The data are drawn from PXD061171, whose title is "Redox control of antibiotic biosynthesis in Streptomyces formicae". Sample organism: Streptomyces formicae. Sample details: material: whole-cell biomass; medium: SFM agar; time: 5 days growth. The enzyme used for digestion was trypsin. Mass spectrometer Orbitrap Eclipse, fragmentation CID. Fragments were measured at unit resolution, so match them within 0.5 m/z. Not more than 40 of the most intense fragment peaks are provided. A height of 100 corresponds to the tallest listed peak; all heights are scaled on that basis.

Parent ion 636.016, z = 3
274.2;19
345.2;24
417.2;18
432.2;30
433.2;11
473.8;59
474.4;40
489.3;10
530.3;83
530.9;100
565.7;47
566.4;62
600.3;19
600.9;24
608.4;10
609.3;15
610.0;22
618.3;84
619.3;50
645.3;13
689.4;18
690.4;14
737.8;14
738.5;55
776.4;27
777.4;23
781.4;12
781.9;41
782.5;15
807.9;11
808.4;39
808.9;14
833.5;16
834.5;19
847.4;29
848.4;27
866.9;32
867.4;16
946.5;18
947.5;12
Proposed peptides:
* [+304.2071]-GEVQDLIASAWSAVR, 99%
Modifications: a TMTpro tag on the N-terminus
Chemical formula: C78[13C]7H137N21[15N]2O26
Intensity explained: 52%
Backbone bonds with an ion: 10 of 14
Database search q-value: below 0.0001
From protein: Putative membrane protein (KY5_3025c, A0A291Q993)
Protein's organism: Streptomyces formicae
Observed mass: 1905.026 Da
Ions assigned:
274.2;19 (y2)
345.2;24 (y3)
417.2;18 (?)
432.2;30 (y4)
433.2;11 (y4 M+1)
473.8;59 (b6²⁺)
474.4;40 (?)
489.3;10 (?)
530.3;83 (b7²⁺)
530.9;100 (?)
565.7;47 (b8²⁺)
566.4;62 (?)
600.3;19 (y5-H2O or b9-H2O²⁺)
600.9;24 (?)
608.4;10 (?)
609.3;15 (b9²⁺)
610.0;22 (?)
618.3;84 (y5)
619.3;50 (?)
645.3;13 (b10²⁺)
689.4;18 (y6)
690.4;14 (?)
737.8;14 (b11²⁺)
738.5;55 (?)
776.4;27 (y7)
777.4;23 (?)
781.4;12 (?)
781.9;41 (b12²⁺)
782.5;15 (?)
807.9;11 (b13-H2O²⁺)
808.4;39 (?)
808.9;14 (?)
833.5;16 (b5)
834.5;19 (?)
847.4;29 (y8)
848.4;27 (?)
866.9;32 (b14²⁺)
867.4;16 (?)
946.5;18 (b6)
947.5;12 (b6 M+1)